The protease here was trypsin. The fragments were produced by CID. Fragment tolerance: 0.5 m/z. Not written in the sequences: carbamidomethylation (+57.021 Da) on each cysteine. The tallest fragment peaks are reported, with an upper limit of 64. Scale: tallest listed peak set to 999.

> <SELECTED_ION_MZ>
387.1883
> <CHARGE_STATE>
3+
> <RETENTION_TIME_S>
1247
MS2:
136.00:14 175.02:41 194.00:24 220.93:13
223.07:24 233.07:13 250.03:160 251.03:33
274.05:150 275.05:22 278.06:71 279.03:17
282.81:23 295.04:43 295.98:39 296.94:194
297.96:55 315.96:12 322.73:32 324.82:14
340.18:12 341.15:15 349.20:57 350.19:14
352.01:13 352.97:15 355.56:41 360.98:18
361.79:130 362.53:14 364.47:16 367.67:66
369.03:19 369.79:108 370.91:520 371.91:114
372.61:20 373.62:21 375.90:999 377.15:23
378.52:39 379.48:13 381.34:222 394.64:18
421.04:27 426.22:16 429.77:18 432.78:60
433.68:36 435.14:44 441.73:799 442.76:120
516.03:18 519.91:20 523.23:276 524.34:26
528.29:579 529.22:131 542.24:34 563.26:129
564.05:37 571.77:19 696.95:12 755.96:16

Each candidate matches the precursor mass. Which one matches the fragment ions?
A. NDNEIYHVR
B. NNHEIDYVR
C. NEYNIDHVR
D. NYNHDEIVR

D.

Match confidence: 98%
Annotated peaks: 175.02 [y1], 250.03 [a2], 274.05 [y2], 278.06 [b2], 322.73 [b5²⁺], 375.90 [y6-H2O²⁺], 381.34 [precursor-H2O³⁺], 441.73 [y7²⁺], 523.23 [y8²⁺]